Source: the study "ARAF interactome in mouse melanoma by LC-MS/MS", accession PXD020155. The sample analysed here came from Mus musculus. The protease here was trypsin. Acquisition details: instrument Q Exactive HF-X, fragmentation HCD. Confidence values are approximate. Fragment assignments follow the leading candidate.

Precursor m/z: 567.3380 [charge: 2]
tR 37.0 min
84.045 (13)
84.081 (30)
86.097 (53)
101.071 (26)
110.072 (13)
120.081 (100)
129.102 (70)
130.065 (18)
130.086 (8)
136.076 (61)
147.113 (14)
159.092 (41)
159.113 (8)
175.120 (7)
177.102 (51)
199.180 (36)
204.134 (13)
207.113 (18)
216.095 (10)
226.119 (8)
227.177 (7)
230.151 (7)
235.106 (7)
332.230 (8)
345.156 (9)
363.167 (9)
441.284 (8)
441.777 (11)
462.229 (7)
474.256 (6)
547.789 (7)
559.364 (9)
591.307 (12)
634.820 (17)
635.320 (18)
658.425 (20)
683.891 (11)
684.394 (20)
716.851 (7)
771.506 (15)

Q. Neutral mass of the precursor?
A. In daltons, 1132.661, from (m/z − 1.00728) × 2.

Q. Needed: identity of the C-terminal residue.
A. Lysine, symbol K.

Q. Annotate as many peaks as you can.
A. 147.113 -> y1 +K | 204.134 -> y2 +G | 332.230 -> y3 +K | 658.425 -> y6 +VNL | 771.506 -> y7 +I | 235.106 -> b2 +FS | 363.167 -> b3 +Q | 129.102 -> y1-H2O | 130.086 -> y1-NH3 | 441.777 -> y8-NH3^2 | 345.156 -> b3-H2O | 207.113 -> a2 | 84.045 -> imm. Q-NH3 | 84.081 -> imm. K-NH3 | 86.097 -> imm. L/I | 101.071 -> imm. Q | 120.081 -> imm. F

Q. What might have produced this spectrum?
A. FSQIVNLKGK
Match probability: 99%

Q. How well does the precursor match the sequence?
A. Calculation gives m/z 567.3375, hence an error of +0.9 ppm.

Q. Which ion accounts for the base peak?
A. m/z: 120.081 | Ion: imm. F | Description: the immonium ion of phenylalanine

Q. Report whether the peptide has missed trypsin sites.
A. The count is 1, after K8.